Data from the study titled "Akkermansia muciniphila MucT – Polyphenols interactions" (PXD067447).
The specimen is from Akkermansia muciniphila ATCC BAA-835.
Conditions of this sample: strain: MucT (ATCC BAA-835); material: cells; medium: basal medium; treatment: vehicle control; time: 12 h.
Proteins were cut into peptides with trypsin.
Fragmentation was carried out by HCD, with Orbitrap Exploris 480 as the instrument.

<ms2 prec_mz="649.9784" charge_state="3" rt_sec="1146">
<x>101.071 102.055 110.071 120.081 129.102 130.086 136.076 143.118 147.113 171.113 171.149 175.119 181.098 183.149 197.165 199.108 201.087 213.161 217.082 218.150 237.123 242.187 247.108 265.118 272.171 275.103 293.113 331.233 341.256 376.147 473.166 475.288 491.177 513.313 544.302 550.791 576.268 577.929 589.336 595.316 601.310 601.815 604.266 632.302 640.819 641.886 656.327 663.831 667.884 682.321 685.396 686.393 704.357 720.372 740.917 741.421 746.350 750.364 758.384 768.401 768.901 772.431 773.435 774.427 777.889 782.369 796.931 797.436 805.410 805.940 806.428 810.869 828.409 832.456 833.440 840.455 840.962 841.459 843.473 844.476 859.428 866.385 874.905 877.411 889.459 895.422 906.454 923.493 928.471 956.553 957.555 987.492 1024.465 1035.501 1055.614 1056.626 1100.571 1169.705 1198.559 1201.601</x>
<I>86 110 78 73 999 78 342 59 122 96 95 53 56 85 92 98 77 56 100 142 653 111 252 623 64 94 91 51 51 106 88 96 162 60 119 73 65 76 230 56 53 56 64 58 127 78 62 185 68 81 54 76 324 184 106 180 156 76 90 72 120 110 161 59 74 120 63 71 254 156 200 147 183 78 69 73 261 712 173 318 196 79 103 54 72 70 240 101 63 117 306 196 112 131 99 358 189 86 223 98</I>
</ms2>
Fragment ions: 129.10 y1-H2O, 265.12 a2, 136.08 imm. Y, 704.36 y7, 805.41 y8, 906.45 y9, 589.34 y6, 1198.56 y11, 663.83 y12^2, 720.37 y13^2, 828.41 y15^2, 491.18 b4-H2O, 218.15 y2, 1035.50 y10, 147.11 y1, 1024.47 b8-H2O, 102.06 a1, 376.15 b3-H2O, 475.29 y5, 275.10 b2-H2O, 293.11 b2, 130.09 y1-NH3, 750.36 b6, 777.89 y14^2, 895.42 b7-H2O, 604.27 b5-H2O, 331.23 y3
Sequence: EYTDIKYETTDNGSIAK
Estimated confidence: very strong, 99%
Precursor error: +1.3 ppm; Explained intensity: 37%; Cleavages seen: 14 of 16; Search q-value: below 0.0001; Protein match: 1,4-dihydroxy-2-naphthoyl-CoA synthase (menB, B2UMY4); Residues: 10-26; Taxon: Akkermansia muciniphila; Precursor neutral mass: 1946.913 Da